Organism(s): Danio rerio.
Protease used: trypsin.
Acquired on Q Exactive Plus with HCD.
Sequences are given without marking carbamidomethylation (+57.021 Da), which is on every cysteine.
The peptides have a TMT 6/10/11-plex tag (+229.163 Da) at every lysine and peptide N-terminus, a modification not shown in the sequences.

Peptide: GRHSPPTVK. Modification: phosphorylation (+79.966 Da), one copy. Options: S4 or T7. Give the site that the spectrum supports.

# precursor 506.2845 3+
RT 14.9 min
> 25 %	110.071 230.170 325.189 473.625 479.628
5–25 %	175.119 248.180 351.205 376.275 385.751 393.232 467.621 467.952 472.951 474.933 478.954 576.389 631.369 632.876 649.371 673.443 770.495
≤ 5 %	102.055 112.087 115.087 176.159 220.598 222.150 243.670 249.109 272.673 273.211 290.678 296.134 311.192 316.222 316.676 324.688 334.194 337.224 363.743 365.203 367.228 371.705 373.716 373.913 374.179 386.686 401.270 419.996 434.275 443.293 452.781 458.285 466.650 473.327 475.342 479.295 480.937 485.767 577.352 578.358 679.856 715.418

Site = S4; peptide = GRHS[Phospho]PPTVK. Putting the modification on S4 matches y5 2+ at 385.751, y4 at 673.443 and y5 at 770.495; putting it on T7 does not.

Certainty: 0.99
Assigned peaks: 110.07: imm H, 112.09: imm R-NH3, 222.15: b2 2+, 230.17: cleaved tag, 290.68: b3 2+, 325.19: b4-H3PO4 2+, 337.22: y4 2+, 373.72: b5-H3PO4 2+, 374.18: b4 2+, 376.28: y1, 385.75: y5 2+, 443.29: b2, 473.63: parent-H3PO4 3+, 475.34: y2, 576.39: y3, 649.37: b4-H3PO4, 673.44: y4, 770.50: y5